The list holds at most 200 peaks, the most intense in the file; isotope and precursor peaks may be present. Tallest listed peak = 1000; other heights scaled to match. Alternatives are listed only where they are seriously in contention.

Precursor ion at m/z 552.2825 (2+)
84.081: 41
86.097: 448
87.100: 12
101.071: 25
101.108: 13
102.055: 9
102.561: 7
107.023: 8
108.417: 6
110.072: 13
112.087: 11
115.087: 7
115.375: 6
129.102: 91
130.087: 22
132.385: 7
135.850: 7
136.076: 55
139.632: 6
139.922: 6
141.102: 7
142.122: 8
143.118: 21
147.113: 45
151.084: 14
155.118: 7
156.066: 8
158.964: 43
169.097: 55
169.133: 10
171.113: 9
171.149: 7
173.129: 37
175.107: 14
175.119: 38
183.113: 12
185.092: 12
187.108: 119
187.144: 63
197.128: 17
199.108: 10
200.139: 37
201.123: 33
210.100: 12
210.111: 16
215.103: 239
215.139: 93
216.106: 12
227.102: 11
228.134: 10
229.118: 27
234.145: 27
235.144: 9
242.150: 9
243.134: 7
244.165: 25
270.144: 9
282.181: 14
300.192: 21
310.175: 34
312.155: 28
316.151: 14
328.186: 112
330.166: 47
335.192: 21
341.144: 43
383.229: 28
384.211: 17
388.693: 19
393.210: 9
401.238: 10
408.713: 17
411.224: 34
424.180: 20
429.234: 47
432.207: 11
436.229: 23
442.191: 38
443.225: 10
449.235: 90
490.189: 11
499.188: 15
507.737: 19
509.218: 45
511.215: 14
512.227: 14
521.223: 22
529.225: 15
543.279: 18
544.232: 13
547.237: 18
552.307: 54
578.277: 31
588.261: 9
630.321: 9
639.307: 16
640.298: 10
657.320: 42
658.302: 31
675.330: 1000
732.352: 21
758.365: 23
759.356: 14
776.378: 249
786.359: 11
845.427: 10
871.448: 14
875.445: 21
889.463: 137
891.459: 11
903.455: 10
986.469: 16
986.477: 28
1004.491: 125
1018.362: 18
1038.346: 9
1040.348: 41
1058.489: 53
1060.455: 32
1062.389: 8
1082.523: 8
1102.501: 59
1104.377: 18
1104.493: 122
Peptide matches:
1) VDLTPENTSK (confidence 0.99)
Modifications: none
Precursor error: -0.2 ppm
Matched intensity: 71%
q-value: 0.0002
From protein: Peptide/opine/nickel ABC uptake transporter, substrate-binding protein (NVIE_016160, A0A060HK31)
Stretches of unproven order: none
Explained peaks: immonium K-NH3 at 84.081, immonium L/I at 86.097, immonium L/I 13C at 87.100, immonium K at 101.108, immonium E at 102.055, y1-H2O at 129.102, y1-NH3 at 130.087, y1 at 147.113, internal TP-CO at 171.113, a2 at 187.108, internal LT-CO at 187.144, internal LT-H2O at 197.128, internal TP at 199.108, internal DL-CO at 201.123, b2 at 215.103, internal LT at 215.139, b2 13C at 216.106, internal PE at 227.102, internal DL at 229.118, y2 at 234.145, a3 at 300.192, b3-H2O at 310.175, internal DLT-H2O at 312.155, b3 at 328.186, internal DLT at 330.166, y3 at 335.192, internal PEN at 341.144, y7²⁺ at 388.693, a4 at 401.238, b4-H2O at 411.224, b4 at 429.234, y4-NH3 at 432.207, y8-H2O²⁺ at 436.229, internal TPEN at 442.191, y4 at 449.235, internal PENTS at 529.225, parent-H2O²⁺ at 543.279, y5 at 578.277, y6-H2O at 657.320, y6-NH3 at 658.302, y6 at 675.330, y7-H2O at 758.365, y7-NH3 at 759.356, y7 at 776.378, y8-H2O at 871.448, y8 at 889.463, y9-H2O at 986.477, y9 at 1004.491

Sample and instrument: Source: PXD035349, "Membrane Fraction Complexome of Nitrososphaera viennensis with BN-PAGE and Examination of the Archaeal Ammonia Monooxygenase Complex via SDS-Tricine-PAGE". The sample was taken from Nitrososphaera viennensis EN76. Conditions of this sample: strain: EN76; material: membrane fraction; medium: freshwater medium with ammonium chloride and pyruvate; setting: continuous bioreactor culture; extract: n-dodecyl-beta-D-maltoside solubilised membrane proteins, gel bands. The sample was digested using trypsin. Acquisition instrument: Q Exactive HF. The software merged each recognised isotope cluster into one peak at charge 1.